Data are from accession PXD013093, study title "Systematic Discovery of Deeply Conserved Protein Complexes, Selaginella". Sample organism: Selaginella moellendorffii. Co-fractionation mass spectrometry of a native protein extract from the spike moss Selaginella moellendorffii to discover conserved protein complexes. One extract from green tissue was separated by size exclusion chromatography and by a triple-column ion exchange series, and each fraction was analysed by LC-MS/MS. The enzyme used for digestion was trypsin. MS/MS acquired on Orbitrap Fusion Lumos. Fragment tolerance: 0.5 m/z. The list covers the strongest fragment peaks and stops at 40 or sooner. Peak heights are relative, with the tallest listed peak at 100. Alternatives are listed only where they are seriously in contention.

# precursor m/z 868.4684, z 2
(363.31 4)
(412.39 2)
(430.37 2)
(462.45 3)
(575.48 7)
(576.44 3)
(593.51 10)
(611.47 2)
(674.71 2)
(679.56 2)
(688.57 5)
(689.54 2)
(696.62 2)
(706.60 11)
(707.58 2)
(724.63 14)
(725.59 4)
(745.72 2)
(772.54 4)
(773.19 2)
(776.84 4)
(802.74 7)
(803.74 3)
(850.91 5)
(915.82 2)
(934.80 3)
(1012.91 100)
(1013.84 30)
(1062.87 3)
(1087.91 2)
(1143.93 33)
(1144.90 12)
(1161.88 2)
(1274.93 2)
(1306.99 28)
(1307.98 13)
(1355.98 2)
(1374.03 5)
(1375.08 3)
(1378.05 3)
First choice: ALSSAYMPIGAVLVSEK (99%)
Calculated monoisotopic mass: 1734.9226 Da | Bond coverage: 12 of 16 | Order taken from the database: A1-L2, S15-K17
Assignments:
363.31 y3
412.39 b5-H2O
430.37 b5
462.45 y4
593.51 b6
674.71 y6
696.62 a7
706.60 b7-H2O
724.63 b7
725.59 b7+i
745.72 y7
776.84 y15^2
802.74 y8
915.82 y9
934.80 b9
1012.91 y10
1013.84 y10+i
1062.87 b11
1143.93 y11
1144.90 y11+i
1161.88 b12
1274.93 b13
1306.99 y12
1307.98 y12+i
1355.98 b14-H2O
1374.03 b14
1375.08 b14+i
1378.05 y13